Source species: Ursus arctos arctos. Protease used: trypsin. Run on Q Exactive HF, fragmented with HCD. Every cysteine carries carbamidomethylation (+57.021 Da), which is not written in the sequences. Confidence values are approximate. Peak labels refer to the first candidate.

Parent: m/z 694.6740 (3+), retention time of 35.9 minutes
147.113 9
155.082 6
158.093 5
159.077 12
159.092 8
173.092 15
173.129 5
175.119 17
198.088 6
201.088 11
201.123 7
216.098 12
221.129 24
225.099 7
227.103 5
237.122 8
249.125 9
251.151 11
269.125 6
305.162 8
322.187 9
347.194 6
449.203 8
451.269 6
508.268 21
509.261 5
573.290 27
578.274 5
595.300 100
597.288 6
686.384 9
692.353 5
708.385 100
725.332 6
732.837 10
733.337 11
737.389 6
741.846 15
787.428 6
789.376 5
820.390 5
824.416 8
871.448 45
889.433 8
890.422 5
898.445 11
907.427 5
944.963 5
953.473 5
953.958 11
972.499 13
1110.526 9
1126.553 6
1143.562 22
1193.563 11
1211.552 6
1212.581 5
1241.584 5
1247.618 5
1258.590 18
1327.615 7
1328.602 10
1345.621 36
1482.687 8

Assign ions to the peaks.
| m/z | ion |
|---|---|
| 175.119 | y(1) +R |
| 322.187 | y(2) +F |
| 508.268 | y(3) +W |
| 595.300 | y(4) +S |
| 708.385 | y(5) +L |
| 871.448 | y(6) +Y |
| 972.499 | y(7) +T |
| 1143.562 | y(9) +GN |
| 1258.590 | y(10) +N[Deamidated] |
| 1345.621 | y(11) +S |
| 1482.687 | y(12) +H |
| 741.846 | y(12)^2+ |
| 898.445 | y(15)^2+ +SLL |
| 159.077 | b(2) +AS |
| 737.389 | b(7) |
| 1110.526 | b(11) |
| 158.093 | y(1)-NH3 |
| 305.162 | y(2)-NH3 |
| 578.274 | y(4)-NH3 |
| 1327.615 | y(11)-H2O |
| 1328.602 | y(11)-NH3 |
| 732.837 | y(12)-H2O^2+ |
| 733.337 | y(12)-NH3^2+ |
| 789.376 | y(13)-H2O^2+ |
| 889.433 | y(15)-H2O^2+ |
| 953.473 | y(16)-H2O^2+ |
| 953.958 | y(16)-NH3^2+ |
| 269.125 | b(3)-H2O |
| 1193.563 | b(12)-H2O |
| 597.288 | b(12)-H2O^2+ |
| 173.129 | SL-CO internal |
| 198.088 | SQ-H2O internal |
| 201.123 | SL internal |
| 216.098 | SQ internal |
| 225.099 | HS internal |
| 251.151 | LH internal |
| 451.269 | SLLH internal |
| 159.092 | Imm-W |

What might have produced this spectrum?
ASQSLLHSN[Deamidated]GNTYLSWFR
Estimated confidence: 0.99

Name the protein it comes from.
Ig-like domain-containing protein (A0A452SP19, Ursus americanus), residues 37 to 54 (not unique: other genes encoding it, 2).